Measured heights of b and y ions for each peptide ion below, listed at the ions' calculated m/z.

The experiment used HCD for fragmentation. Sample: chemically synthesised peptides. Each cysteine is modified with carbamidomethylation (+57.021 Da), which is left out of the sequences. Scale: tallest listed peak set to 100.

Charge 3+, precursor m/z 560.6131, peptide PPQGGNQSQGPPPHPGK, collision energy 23
147.11 , 2 "y1"
195.11 , 2 "b2"
204.13 , 2 "y2"
301.19 , 46 "y3"
365.21 , 61 "y7^2"
393.72 , 53 "y8^2"
457.75 , 9 "y9^2"
501.26 , 14 "y10^2"
535.30 , 6 "y5"
551.26 , 8 "b6"
632.35 , 28 "y6"
679.32 , 35 "b7"
690.33 , 88 "b14^2"
729.40 , 69 "y7"
766.35 , 20 "b8"
767.36 , 16 "b16^2"
786.43 , 100 "y8"
791.89 , 6 "y16^2"
894.41 , 23 "b9"
914.48 , 15 "y9"
951.43 , 23 "b10"
1001.52 , 2 "y10"

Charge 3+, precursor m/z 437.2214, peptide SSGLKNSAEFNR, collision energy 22
175.07 , 26 "b2"
175.12 , 3 "y1"
218.62 , 4 "y3^2"
232.09 , 2 "b3"
283.14 , 2 "y4^2"
289.16 , 8 "y2"
294.16 , 1 "b6^2"
318.66 , 2 "y5^2"
337.68 , 7 "b7^2"
345.18 , 3 "b4"
362.17 , 1 "y6^2"
373.20 , 4 "b8^2"
436.23 , 45 "y3"
437.72 , 5 "b9^2"
473.27 , 1 "b5"
483.24 , 13 "y8^2"
539.79 , 6 "y9^2"
565.27 , 78 "y4"
568.30 , 100 "y10^2"
587.31 , 5 "b6"
611.81 , 26 "y11^2"
636.31 , 7 "y5"
674.35 , 18 "b7"
723.34 , 3 "y6"
745.38 , 9 "b8"
837.38 , 6 "y7"
874.43 , 3 "b9"
965.48 , 1 "y8"

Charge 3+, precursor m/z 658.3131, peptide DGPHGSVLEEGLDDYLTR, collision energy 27
175.12 , 6 "y1"
276.17 , 15 "y2"
325.65 , 1 "b7^2"
382.19 , 6 "b8^2"
389.25 , 15 "y3"
407.17 , 2 "b4"
446.71 , 15 "b9^2"
448.23 , 4 "y7^2"
464.19 , 2 "b5"
476.74 , 2 "y8^2"
511.23 , 11 "b10^2"
539.74 , 19 "b11^2"
541.26 , 3 "y9^2"
551.22 , 4 "b6"
552.31 , 22 "y4"
596.29 , 3 "b12^2"
605.78 , 1 "y10^2"
650.29 , 29 "b7"
653.80 , 2 "b13^2"
662.33 , 1 "y11^2"
667.34 , 33 "y5"
711.31 , 3 "b14^2"
763.37 , 41 "b8"
782.37 , 100 "y6"
892.42 , 40 "b9"
895.45 , 18 "y7"
952.47 , 48 "y8"
1021.46 , 15 "b10"
1078.48 , 44 "b11"
1081.52 , 19 "y9"
1191.56 , 2 "b12"
1210.56 , 6 "y10"